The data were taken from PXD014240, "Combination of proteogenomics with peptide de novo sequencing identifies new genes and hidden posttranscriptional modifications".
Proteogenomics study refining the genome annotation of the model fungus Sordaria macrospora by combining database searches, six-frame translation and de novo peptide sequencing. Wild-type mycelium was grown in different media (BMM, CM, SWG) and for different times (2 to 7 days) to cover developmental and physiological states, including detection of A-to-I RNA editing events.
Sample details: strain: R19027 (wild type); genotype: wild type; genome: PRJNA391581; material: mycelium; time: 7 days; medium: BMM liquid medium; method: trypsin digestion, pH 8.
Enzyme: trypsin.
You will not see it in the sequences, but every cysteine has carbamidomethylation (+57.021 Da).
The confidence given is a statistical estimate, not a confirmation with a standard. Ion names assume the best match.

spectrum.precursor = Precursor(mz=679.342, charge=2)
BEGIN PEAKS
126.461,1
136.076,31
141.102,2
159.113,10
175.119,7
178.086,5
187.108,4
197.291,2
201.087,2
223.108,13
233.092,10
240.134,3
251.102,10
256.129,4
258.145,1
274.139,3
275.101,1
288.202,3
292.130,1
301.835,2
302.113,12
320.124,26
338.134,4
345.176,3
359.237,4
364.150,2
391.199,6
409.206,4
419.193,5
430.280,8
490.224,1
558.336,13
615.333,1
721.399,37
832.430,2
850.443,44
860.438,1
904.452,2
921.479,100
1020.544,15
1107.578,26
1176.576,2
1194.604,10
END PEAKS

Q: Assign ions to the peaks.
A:
* 175.119 = y1
* 288.202 = y2
* 359.237 = y3
* 430.280 = y4
* 558.336 = y5
* 721.399 = y6
* 850.443 = y7
* 921.479 = y8
* 1020.544 = y9
* 1107.578 = y10
* 1194.604 = y11
* 251.102 = b2
* 338.134 = b3
* 832.430 = y7-H2O
* 904.452 = y8-NH3
* 233.092 = b2-H2O
* 320.124 = b3-H2O
* 419.193 = b4-H2O
* 490.224 = b5-H2O
* 223.108 = a2
* 159.113 = internal SV-CO
* 187.108 = internal SV
* 201.087 = internal AE
* 240.134 = internal SVA-H2O
* 256.129 = internal SSV-H2O
* 258.145 = internal SVA
* 274.139 = internal SSV
* 292.130 = internal YQ
* 345.176 = internal SSVA
* 364.150 = internal AEY
* 136.076 = immonium Y

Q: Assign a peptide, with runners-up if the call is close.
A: YSSVAEYQAAIR
Chance of being right: 0.99

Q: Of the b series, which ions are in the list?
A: b2 and b3.

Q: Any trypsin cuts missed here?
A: The peptide contains none.

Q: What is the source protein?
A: tyrosinase (SMACR_01459, A0A8S8ZTB1), residues 458 to 469.

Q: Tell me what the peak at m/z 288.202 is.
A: m/z 288.202, ion y2, the last 2 residues (IR), charge 1+.